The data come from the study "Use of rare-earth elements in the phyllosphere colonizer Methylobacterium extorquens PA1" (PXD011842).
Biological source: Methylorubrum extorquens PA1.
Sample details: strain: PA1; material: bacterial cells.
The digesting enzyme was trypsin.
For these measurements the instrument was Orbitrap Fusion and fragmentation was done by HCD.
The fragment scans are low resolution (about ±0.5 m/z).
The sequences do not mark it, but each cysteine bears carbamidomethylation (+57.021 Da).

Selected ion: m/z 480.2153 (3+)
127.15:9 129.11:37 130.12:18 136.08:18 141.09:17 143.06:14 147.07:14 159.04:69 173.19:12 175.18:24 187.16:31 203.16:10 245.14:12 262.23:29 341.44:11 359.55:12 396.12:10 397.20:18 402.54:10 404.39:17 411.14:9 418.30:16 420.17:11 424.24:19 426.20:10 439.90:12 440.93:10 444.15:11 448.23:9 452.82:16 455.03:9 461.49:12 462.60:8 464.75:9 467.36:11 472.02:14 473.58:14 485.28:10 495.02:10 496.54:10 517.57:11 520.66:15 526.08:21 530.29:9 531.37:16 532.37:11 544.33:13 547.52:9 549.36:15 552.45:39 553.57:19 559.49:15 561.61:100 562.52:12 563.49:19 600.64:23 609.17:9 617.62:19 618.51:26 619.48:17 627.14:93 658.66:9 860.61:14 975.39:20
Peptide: DAMAEEMRKDDK
P(correct): 99%
Chemical formula: C56H95N17O23S2; Share of listed intensity explained: 39%; Cleavages seen: 6 of 11; Neutral mass: 1437.624 Da; Stretches of unproven order: D1-A2, E6-D10
Peak identities:
127.15 9 n/a
129.11 37 y1-H2O+
130.12 18 n/a
136.08 18 n/a
141.09 17 n/a
143.06 14 n/a
147.07 14 y1+
159.04 69 a2+
173.19 12 n/a
175.18 24 n/a
187.16 31 b2+
203.16 10 n/a
245.14 12 y2-NH3+
262.23 29 y2+
341.44 11 n/a
359.55 12 n/a
396.12 10 n/a
397.20 18 n/a
402.54 10 n/a
404.39 17 n/a
411.14 9 n/a
418.30 16 n/a
420.17 11 n/a
424.24 19 n/a
426.20 10 n/a
439.90 12 n/a
440.93 10 n/a
444.15 11 n/a
448.23 9 n/a
452.82 16 n/a
455.03 9 n/a
461.49 12 y7++
462.60 8 n/a
464.75 9 n/a
467.36 11 n/a
472.02 14 n/a
473.58 14 n/a
485.28 10 n/a
495.02 10 n/a
496.54 10 n/a
517.57 11 n/a
520.66 15 n/a
526.08 21 y8++
530.29 9 n/a
531.37 16 n/a
532.37 11 n/a
544.33 13 n/a
547.52 9 n/a
549.36 15 n/a
552.45 39 y9-H2O++
553.57 19 n/a
559.49 15 n/a
561.61 100 y9++
562.52 12 n/a
563.49 19 n/a
600.64 23 n/a
609.17 9 n/a
617.62 19 n/a
618.51 26 n/a
619.48 17 n/a
627.14 93 y10++
658.66 9 n/a
860.61 14 n/a
975.39 20 n/a